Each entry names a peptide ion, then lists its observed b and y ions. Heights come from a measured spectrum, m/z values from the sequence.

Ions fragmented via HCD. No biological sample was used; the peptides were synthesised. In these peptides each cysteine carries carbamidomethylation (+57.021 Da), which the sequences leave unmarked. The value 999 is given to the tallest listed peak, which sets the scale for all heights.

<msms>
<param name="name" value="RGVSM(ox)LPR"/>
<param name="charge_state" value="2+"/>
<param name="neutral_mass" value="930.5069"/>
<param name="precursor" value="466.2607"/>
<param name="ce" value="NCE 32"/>
<moz>660.350 175.119 775.413 547.266 272.172 385.256 400.230 757.403 619.323 313.198 718.392 274.136 359.699 214.130</moz>
<int>999 894 689 610 463 225 165 161 156 139 95 61 49 41</int>
<ion>"b6" "y1" "y7" "b5" "y2" "y3" "b4" "b7" "y5" "b3" "y6" "b5^2" "y6^2" "b2"</ion>
</msms>

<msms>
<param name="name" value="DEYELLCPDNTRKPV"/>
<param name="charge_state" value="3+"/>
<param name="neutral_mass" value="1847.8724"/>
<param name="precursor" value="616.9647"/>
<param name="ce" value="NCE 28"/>
<moz>543.772 656.856 245.077 721.377 802.909 600.314 926.505 463.756 215.139 537.183 408.140 1086.536 714.426 650.267 118.086 829.453 1199.620 357.716 763.351 343.234</moz>
<int>999 971 911 771 743 723 710 438 273 190 174 146 88 79 51 44 35 31 22 20</int>
<ion>"y9^2" "y11^2" "b2" "y12^2" "y13^2" "y10^2" "y8" "y8^2" "y2" "b4" "b3" "y9" "y6" "b5" "y1" "y7" "y10" "y6^2" "b6" "y3"</ion>
</msms>

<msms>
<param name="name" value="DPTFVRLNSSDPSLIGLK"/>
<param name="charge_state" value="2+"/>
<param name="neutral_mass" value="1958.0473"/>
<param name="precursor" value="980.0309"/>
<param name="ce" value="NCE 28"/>
<moz>922.517 727.471 1232.591 317.218 1117.564 430.302 147.113 708.841 850.436 260.197 1529.759 765.383 1642.844 543.386 821.925 1416.675 716.373 943.500 873.991 616.799 560.271 1016.562 829.457 906.978 314.135 461.203 823.467 929.530 1130.605 1243.689 559.285</moz>
<int>999 545 300 167 127 77 42 41 39 35 24 24 16 15 15 13 13 13 12 11 10 10 10 10 10 6 6 5 4 4 3</int>
<ion>"y17^2" "y7" "b11" "y3" "b10" "y4" "y1" "b13^2" "b16^2" "y2" "b14" "b14^2" "b15" "y5" "b15^2" "b13" "b6" "b8" "y16^2" "b11^2" "b5" "y10" "b7" "b17^2" "b3" "b4" "y15^2" "y9" "y11" "y12" "b10^2"</ion>
</msms>